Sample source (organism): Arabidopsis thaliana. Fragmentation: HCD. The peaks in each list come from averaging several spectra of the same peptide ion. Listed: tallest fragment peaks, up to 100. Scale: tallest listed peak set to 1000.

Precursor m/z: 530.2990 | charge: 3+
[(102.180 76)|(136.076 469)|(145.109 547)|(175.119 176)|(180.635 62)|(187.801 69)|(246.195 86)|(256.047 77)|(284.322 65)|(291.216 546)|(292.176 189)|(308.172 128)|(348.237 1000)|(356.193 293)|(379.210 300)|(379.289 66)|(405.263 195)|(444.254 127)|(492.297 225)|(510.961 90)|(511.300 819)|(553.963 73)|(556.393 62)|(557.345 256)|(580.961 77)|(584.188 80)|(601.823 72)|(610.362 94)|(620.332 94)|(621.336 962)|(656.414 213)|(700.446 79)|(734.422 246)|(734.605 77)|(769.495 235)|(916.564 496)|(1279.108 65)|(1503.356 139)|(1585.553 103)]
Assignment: [+144.1021]-YALELSSAVYGK[+144.1021] 99%
Molecular formula: C68[13C]6H117N15[15N]2O21 | Calculated mass: 1587.8752 Da | Intensity explained: 58% | Bonds covered: 8 of 11 | Protein's organism: Arabidopsis thaliana
Explained peaks: immonium Y (136.076), cleaved tag (145.109), y1 (291.216), b1 (308.172), y2 (348.237), b2 (379.210), b3 (492.297), y3 (511.300), b4 (621.336), b5 (734.422)